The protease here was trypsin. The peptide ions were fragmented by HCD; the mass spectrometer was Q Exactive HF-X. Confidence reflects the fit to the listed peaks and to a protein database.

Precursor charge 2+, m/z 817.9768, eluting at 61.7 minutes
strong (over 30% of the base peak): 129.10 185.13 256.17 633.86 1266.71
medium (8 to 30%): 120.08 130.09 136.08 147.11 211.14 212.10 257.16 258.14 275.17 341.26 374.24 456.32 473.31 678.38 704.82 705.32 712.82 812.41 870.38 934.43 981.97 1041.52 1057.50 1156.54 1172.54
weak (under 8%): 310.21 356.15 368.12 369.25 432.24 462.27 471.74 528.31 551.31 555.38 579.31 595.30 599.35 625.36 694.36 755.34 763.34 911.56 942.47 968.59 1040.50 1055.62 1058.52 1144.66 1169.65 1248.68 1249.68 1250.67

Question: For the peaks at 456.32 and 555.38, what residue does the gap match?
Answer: A residue mass of 99.07, that of valine (V), matches the observed gap of 99.06.

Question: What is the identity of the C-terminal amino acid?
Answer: Lysine (K).

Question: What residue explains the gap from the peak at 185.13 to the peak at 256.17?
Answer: The distance between the peaks is 71.04, which fits the residue mass of alanine (A), 71.04.

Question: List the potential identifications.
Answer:
1. LAALPNSGPTASVPIVK 99%

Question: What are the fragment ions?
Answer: {"y1": 147.11, "y4": 456.32, "y5": 555.38, "y9": 911.56, "y10": 968.59, "y11": 1055.62, "y11 2+": 528.31, "y12": 1169.65, "y13": 1266.71, "y13 2+": 633.86, "b2": 185.13, "b3": 256.17, "b4": 369.25, "y1-H2O": 129.10, "y1-NH3": 130.09, "y3-H2O": 341.26, "y13-H2O": 1248.68, "y13-NH3": 1249.68, "internal-LP": 211.14, "internal-PN": 212.10, "internal-ASV": 258.14, "internal-VPI": 310.21}

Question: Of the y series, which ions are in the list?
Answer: y1, y4, y5, y9, y10, y11, y12 and y13.

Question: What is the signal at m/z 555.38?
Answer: Peak at m/z 555.38, assigned y5: the last 5 residues (VPIVK), charge 1+.

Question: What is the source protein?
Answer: Meiosis regulator and mRNA stability factor 1 (Marf1, Q8BJ34), residues 673 to 689.